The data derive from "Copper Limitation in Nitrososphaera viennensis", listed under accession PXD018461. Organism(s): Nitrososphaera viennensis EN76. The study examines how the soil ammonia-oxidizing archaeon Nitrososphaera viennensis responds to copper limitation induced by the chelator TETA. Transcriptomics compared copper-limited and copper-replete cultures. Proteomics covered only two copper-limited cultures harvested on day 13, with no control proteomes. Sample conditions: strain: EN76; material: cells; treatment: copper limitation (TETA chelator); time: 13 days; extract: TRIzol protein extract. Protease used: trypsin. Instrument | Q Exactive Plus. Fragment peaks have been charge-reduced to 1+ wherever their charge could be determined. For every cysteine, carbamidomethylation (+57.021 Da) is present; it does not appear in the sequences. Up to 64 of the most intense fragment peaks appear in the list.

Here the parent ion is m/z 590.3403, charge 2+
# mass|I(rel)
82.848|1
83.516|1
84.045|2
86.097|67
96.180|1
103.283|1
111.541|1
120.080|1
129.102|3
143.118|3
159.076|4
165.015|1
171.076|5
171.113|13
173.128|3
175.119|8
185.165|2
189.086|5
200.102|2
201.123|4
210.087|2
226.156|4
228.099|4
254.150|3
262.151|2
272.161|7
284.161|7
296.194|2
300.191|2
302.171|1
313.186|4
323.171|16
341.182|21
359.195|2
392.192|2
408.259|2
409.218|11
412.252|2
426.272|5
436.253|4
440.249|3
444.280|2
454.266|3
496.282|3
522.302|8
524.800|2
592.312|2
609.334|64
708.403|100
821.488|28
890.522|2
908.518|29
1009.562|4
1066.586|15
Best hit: LGTSIVSIFSR - 99%
PTMs: none | Chemical formula: C53H90N14O16 | Theoretical neutral mass: 1178.6659 Da | Precursor mass error: +0.1 ppm | Neutral mass: 1178.666 Da | Order not fixed by the main ion series: none
Fragment matches: 86.097 = Imm-L/I, 120.080 = Imm-F, 143.118 = a2, 159.076 = int. GT, 171.076 = int. TS-H2O, 171.113 = b2, 173.128 = int. SI-CO, 175.119 = y1, 189.086 = int. TS, 201.123 = int. SI, 254.150 = b3-H2O, 262.151 = y2, 272.161 = b3, 284.161 = int. TSI-H2O, 300.191 = int. SIV, 302.171 = int. TSI, 341.182 = b4-H2O, 359.195 = b4, 392.192 = y3-NH3, 409.218 = y3, 454.266 = b5-H2O, 496.282 = y9-H2O++, 522.302 = y4, 592.312 = y5-NH3, 609.334 = y5, 708.403 = y6, 821.488 = y7, 908.518 = y8, 1009.562 = y9, 1066.586 = y10